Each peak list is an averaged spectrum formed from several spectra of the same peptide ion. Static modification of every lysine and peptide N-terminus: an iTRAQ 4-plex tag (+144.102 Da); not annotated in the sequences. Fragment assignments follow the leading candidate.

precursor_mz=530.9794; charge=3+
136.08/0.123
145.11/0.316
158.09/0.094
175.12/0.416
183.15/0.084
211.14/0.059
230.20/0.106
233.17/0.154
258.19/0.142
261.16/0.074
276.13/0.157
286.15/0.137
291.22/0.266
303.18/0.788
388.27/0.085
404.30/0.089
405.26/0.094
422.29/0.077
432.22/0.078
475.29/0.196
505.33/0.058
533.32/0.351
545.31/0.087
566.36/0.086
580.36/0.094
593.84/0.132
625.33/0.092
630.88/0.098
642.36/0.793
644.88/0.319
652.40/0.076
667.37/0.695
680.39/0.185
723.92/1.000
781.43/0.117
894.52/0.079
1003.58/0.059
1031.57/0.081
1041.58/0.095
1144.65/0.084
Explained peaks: 175.12 [y1], 303.18 [y2], 432.22 [y3], 545.31 [y4], 642.36 [y5], 593.84 [y9++], 667.37 [y10++], 258.19 [b1], 405.26 [b2], 533.32 [b3], 680.39 [b4], 475.29 [b6++], 580.36 [b8++], 644.88 [b9++], 158.09 [y1-NH3], 286.15 [y2-NH3], 625.33 [y5-NH3], 781.43 [y6-NH3], 894.52 [y7-NH3], 1041.58 [y8-NH3], 230.20 [a1], 505.33 [a3], 652.40 [a4], 183.15 [PL-CO internal], 211.14 [PL internal], 233.17 [FL-CO internal], 261.16 [FL internal], 276.13 [FQ internal], 145.11 [tag ion]
Peptide: LFQFLRPLEQR (confidence 99%)
Modifications: only the fixed ones; Chemical formula: C72[13C]3H119N20[15N]O17; Calculated monoisotopic mass: 1589.9164 Da; Explained intensity: 75%; Bonds covered: 9 of 10

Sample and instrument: Species: Plasmodium falciparum. Fragmentation: HCD.